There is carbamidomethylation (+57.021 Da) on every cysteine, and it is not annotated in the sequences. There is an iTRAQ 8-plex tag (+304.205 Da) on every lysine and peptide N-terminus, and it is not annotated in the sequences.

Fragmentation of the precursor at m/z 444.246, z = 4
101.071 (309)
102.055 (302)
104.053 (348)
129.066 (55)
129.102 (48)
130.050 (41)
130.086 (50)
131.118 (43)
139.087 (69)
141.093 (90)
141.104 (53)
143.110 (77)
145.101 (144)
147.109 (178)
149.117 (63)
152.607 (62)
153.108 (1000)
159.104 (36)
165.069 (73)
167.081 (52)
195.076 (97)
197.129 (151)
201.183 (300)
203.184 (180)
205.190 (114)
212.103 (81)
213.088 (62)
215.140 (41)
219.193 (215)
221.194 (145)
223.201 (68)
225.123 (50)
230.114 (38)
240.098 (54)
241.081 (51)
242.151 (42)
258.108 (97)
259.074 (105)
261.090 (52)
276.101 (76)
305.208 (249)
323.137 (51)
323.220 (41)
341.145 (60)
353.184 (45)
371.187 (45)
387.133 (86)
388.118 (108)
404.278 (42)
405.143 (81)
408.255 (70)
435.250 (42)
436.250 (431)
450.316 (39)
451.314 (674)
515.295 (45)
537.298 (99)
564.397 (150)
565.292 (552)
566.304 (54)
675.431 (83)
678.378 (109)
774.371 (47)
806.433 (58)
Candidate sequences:
1. MEIQEM(+15.99)QLK (confidence 50%)
2. MELQEM(+15.99)QLK (confidence 50%)
These differ only by I and L, which have the same mass.
Peak assignments, assuming the first:
imm(Q)	101.071
imm(E)	102.055
imm(M)	104.053
cleaved tag	305.208
internal EIQ	371.187
internal QEM(+15.99)-H2O	387.133
internal QEM(+15.99)	405.143
a_1	408.255
b_1	436.250
y_1	451.314
a_2	537.298
y_2	564.397
b_2	565.292
y_3-NH3	675.431
b_3	678.378
b_4	806.433

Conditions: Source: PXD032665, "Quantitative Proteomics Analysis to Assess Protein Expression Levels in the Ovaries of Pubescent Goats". The material is from Capra hircus. Sample conditions: strain: Anhui white goat; material: ovary; itraq mix: prepubertal and pubertal ovaries. The peptides result from digestion with trypsin. Measurements were performed with Q Exactive HF as the instrument.